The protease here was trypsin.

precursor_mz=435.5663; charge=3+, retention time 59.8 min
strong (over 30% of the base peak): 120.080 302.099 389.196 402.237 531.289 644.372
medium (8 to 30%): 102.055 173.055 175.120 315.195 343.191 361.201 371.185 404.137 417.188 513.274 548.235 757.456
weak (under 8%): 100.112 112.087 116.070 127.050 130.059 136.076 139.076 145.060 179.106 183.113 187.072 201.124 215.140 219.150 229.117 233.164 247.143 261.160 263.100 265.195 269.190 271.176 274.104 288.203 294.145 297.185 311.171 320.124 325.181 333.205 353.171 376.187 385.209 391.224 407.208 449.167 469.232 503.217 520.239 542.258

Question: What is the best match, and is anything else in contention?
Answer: DGEVFLLENLR 99%

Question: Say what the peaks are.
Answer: 102.055: imm. E; 112.087: imm. R-NH3; 120.080: imm. F; 145.060: a2; 173.055: b2; 175.120: y1; 187.072: int GE; 201.124: int EV-CO; 219.150: int VF-CO; 229.117: int EV; 233.164: int FL-CO; 247.143: int VF; 261.160: int FL; 271.176: y2-NH3; 274.104: a3; 288.203: y2; 302.099: b3; 376.187: int EVF; 513.274: y4-H2O; 520.239: a5; 531.289: y4; 548.235: b5; 644.372: y5; 757.456: y6